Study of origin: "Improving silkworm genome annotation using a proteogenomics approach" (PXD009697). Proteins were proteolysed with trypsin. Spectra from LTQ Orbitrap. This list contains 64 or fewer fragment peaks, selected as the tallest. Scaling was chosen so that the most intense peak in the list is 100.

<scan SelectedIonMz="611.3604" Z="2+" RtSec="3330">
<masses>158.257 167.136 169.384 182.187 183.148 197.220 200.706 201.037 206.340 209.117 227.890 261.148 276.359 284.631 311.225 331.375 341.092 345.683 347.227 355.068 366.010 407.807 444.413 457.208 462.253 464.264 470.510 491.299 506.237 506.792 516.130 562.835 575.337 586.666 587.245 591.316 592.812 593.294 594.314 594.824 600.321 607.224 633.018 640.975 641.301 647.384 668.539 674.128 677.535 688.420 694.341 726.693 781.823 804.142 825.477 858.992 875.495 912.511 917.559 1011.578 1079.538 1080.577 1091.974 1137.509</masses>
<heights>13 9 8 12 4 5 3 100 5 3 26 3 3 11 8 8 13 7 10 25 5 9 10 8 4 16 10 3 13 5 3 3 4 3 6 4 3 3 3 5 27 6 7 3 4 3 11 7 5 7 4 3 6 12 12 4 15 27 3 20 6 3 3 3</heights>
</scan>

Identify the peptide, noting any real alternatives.
* PLVSHLIDSLK (0.99)

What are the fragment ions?
a2 at 183.148, y3 at 347.227, y4 at 462.253, y10^2 at 562.835, y5 at 575.337, b6 at 647.384, y6 at 688.420, y7 at 825.477, b8 at 875.495, y8 at 912.511, y9 at 1011.578

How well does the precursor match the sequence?
The theoretical m/z is 611.3637, which gives an error of -5.4 ppm.